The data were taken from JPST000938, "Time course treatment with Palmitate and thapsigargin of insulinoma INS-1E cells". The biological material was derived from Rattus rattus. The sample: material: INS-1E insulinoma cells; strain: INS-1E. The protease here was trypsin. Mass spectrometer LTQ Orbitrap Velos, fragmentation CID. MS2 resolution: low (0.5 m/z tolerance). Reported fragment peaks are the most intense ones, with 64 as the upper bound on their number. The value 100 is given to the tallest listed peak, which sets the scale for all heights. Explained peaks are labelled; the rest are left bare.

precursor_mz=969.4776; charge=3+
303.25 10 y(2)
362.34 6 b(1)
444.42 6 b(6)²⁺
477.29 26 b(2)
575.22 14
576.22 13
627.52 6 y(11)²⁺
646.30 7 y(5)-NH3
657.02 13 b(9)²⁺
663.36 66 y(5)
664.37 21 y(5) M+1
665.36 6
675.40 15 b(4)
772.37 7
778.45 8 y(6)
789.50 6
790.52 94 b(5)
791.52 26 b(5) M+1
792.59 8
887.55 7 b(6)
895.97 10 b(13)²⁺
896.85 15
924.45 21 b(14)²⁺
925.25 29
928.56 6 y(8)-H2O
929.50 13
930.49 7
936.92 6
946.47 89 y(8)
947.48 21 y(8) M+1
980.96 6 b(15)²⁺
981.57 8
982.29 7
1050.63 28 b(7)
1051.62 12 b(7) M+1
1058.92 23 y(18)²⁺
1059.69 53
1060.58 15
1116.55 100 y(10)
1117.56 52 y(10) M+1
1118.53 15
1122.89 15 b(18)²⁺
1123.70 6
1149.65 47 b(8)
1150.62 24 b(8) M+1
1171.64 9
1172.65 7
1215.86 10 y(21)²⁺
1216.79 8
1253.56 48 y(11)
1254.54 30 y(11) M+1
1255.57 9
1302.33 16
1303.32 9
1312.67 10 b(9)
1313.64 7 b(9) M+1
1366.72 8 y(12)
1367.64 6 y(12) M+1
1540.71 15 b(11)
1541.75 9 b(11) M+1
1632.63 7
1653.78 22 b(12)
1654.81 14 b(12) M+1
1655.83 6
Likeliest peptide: (+304.21)-GDVVDPYVYVEIHGIPADC(+57.02)AEQR
Estimated probability: 99%
Theoretical neutral mass: 2905.4223 Da; Bonds covered: 16 of 22; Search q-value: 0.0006; Source protein: Phosphoinositide phospholipase C (Plcl2, F1M324); Protein positions: 777-799; Precursor neutral mass: 2905.411 Da; Order not fixed by the main ion series: V10-E11, P16-A17, C19-E21, Q22-R23